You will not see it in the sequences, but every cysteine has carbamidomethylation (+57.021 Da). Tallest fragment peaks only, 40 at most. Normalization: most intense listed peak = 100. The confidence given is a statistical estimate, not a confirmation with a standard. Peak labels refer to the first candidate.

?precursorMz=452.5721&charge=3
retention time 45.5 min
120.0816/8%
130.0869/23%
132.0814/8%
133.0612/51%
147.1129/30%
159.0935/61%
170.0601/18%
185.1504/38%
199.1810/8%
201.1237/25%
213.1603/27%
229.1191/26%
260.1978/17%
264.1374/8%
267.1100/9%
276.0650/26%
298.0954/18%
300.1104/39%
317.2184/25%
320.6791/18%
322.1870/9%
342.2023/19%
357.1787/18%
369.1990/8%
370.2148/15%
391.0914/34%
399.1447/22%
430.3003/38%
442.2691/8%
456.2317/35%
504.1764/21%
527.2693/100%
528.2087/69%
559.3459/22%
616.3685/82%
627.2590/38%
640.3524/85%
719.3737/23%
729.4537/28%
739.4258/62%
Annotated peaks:
- y_1, 147.1129
- y_2, 260.1978
- y_3, 317.2184
- y_4, 430.3003
- y_5, 559.3459
- y_6, 616.3685
- y_7, 729.4537
- b_3, 399.1447
- b_5, 627.2590
- y_1-NH3, 130.0869
- internal-EVL, 342.2023
- internal-GELG, 357.1787
Possible identities:
1. TCHEVLGELGIK [almost certain]
Modifications: only the fixed ones
Error: +2.2 ppm
Share of listed intensity explained: 30%
Backbone bonds with an ion: 8 of 11
Measured neutral mass: 1354.694 Da

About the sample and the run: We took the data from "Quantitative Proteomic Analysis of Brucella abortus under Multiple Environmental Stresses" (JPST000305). The sample was prepared from Brucella abortus. Conditions of this sample: strain: 104-M; material: cells. enzyme=trypsin. Acquired on Q Exactive.